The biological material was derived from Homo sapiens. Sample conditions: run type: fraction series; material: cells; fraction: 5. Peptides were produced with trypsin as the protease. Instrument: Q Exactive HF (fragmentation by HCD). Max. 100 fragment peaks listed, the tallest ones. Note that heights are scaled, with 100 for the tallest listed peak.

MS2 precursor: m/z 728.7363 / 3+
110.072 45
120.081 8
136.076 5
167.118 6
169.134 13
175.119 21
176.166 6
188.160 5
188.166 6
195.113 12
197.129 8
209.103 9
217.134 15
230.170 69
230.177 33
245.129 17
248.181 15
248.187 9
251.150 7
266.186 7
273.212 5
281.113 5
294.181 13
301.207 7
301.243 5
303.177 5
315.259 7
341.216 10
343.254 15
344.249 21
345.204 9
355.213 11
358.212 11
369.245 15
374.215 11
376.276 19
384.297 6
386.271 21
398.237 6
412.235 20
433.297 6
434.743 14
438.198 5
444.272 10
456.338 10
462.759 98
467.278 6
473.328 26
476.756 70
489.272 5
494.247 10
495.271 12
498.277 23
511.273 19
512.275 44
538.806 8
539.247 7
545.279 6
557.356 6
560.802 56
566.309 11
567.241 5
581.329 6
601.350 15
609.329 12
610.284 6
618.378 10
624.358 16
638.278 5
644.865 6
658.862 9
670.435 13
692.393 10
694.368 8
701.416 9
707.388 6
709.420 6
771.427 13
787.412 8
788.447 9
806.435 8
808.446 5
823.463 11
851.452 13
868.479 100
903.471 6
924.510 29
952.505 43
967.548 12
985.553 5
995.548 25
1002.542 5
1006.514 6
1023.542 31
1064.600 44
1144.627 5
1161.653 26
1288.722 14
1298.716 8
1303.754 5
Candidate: (tmt)-RPPENEAPPVPFLHAQR (99%)
Modified residues: a TMT 6/10/11-plex tag on the N-terminus
Chemical formula: C96[13C]4H155N28[15N]O26
Calculated mass: 2183.1803 Da
Mass error: +3.1 ppm
Share of listed intensity explained: 64%
Backbone bonds with an ion: 14 of 16
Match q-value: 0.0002
Residues the ladder does not order: P2-E4
Explained peaks:
mz,ion
175.119,y1
303.177,y2
374.215,y3
511.273,y4
624.358,y5
771.427,y6
868.479,y7
434.743,y7 2+
967.548,y8
1064.600,y9
1161.653,y10
581.329,y10 2+
386.271,b1
709.420,b4
355.213,b4 2+
823.463,b5
412.235,b5 2+
952.505,b6
476.756,b6 2+
1023.542,b7
512.275,b7 2+
560.802,b8 2+
609.329,b9 2+
658.862,b10 2+
707.388,b11 2+
494.247,y4-NH3
1144.627,y10-NH3
692.393,b4-NH3
806.435,b5-NH3
1006.514,b7-NH3
1298.716,b10-H2O
924.510,a6
995.548,a7
167.118,PP-CO internal
169.134,PV-CO internal
195.113,PP internal
197.129,PV internal
209.103,HA internal
217.134,PF-CO internal
245.129,PF internal
251.150,LH internal
294.181,PPV internal
358.212,PFL internal
438.198,PPEN internal
495.271,PFLH internal
566.309,PFLHA internal
567.241,PPENE internal
638.278,PPENEA internal
694.368,PFLHAQ internal
110.072,Imm-H
120.081,Imm-F
230.170,tag ion